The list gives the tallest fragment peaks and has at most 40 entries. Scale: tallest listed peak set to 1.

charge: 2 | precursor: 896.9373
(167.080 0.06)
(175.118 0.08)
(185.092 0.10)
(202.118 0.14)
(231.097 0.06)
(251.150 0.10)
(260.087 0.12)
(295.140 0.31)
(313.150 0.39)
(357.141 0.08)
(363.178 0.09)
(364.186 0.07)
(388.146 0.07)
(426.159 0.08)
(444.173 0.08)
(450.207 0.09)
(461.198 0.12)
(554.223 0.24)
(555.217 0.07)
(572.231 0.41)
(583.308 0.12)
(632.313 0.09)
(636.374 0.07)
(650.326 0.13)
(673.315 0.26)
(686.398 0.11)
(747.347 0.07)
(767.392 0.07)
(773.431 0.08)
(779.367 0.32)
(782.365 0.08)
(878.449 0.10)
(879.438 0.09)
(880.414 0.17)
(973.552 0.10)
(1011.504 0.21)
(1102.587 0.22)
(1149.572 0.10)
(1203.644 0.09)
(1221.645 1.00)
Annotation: 673.315 is y6 | 1011.504 is y9 | 1221.645 is y11 | 767.392 is y14^2+ | 260.087 is b3 | 357.141 is b4 | 444.173 is b5 | 572.231 is b6 | 782.365 is b8 | 231.097 is y2-H2O | 880.414 is y8-H2O | 1203.644 is y11-H2O | 426.159 is b5-H2O | 554.223 is b6-H2O | 167.080 is internal-PS-H2O | 185.092 is internal-PS | 295.140 is internal-PSQ-H2O | 313.150 is internal-PSQ | 363.178 is internal-PQH | 450.207 is internal-PQHS | 636.374 is internal-PSQPLL | 650.326 is internal-PQHSSL | 686.398 is internal-PLLPQH
Best match: SGDPSQPLLPQHSSLET (90%)
Elemental formula: C76H121N21O29
Monoisotopic mass: 1791.8639 Da
Precursor mass error: -2.2 ppm
Cleavages seen: 6 of 16
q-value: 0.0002
Protein match: Band 3 anion transport protein (SLC4A1, P02730)
Location: 181-197
Organism: Homo sapiens
Precursor neutral mass: 1791.860 Da
Residues the ladder does not order: S1-D3, P7-L8, L9-Q11, H12-T17

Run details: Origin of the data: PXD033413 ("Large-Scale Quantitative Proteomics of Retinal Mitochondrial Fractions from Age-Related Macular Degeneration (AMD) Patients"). Species sampled: Homo sapiens. Experimental condition: material: retinal pigment epithelium, organelle-enriched fraction; clinical group: early AMD (Minnesota Grading System stage 2). The protein sample was treated with trypsin for digestion. Acquired on Orbitrap Fusion Lumos.